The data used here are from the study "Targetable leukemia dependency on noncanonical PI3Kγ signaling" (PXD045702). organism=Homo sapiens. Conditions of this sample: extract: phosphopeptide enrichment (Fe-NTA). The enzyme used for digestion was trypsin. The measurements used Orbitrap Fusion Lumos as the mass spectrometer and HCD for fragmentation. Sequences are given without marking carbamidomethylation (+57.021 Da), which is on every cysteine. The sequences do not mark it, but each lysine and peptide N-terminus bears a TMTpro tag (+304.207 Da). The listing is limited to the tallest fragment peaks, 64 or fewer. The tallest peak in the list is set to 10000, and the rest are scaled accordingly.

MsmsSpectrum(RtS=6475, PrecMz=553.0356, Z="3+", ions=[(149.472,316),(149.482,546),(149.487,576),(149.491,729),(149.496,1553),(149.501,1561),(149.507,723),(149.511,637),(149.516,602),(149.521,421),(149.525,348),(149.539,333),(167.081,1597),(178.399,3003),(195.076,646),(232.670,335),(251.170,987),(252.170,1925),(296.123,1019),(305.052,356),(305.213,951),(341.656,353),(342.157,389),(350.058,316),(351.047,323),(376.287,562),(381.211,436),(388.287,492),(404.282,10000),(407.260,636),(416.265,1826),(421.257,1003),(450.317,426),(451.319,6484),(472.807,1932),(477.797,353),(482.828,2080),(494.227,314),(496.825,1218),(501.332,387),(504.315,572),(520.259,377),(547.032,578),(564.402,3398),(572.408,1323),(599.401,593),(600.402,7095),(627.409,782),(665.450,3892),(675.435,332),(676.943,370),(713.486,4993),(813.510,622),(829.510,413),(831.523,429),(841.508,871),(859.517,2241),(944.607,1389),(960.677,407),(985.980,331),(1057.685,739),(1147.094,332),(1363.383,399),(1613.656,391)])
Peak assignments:
- 451.319: y1 +K
- 564.402: y2 +L
- 665.450: y3 +T
- 831.523: y5 +S[Dehydrated]P
- 416.265: y5 2+
- 944.607: y6 +I
- 472.807: y6 2+
- 1057.685: y7 +L
- 627.409: y9 2+ +PV
- 404.282: b1 +V
- 501.332: b2 +P
- 600.402: b3 +V
- 713.486: b4 +L
- 813.510: y5-H2O
- 407.260: y5-H2O 2+
- 376.287: a1
- 572.408: a3
- 547.032: prec-H2O 3+
- 167.081: internal S[Dehydrated]P
- 381.211: internal IS[Dehydrated]PT
- 305.213: tag ion
Rank 1: VPVLIS[Dehydrated]PTLK, 0.85
Modified residues: dehydration on S6 | Elemental formula: C67[13C]14H139N13[15N]4O18 | Error: +0.9 ppm | Explained intensity: 61% | Cleavages seen: 8 of 9 | Neutral mass: 1656.085 Da